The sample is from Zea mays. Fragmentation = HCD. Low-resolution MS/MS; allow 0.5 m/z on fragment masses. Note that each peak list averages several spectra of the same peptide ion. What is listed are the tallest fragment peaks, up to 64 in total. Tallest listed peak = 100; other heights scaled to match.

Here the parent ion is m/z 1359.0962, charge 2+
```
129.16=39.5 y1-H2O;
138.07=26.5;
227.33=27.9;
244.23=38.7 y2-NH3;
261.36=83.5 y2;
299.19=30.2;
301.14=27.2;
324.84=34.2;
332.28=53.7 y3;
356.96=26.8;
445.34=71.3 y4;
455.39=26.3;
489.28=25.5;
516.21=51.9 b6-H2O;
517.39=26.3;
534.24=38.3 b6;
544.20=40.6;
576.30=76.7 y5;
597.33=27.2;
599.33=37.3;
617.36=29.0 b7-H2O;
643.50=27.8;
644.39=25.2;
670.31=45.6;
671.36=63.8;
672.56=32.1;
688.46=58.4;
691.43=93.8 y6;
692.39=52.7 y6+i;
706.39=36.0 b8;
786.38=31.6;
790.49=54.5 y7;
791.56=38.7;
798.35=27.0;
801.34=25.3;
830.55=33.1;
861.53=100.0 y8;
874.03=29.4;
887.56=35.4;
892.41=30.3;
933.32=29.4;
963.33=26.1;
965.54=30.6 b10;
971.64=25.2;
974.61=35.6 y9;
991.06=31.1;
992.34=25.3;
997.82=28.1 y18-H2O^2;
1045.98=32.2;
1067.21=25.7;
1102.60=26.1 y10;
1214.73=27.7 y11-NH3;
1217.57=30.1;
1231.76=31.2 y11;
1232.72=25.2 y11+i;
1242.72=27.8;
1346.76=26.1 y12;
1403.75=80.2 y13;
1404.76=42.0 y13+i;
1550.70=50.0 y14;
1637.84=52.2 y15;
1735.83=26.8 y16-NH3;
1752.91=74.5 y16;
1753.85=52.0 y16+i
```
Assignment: TASC[+57.0215]GGTAC[+57.0215]VN[+0.9840]SFGDEQLAVDMLANK
Reliability: high
Modifications: carbamidomethylation on C4, carbamidomethylation on C9 and deamidation on N11 | Intensity explained: 56%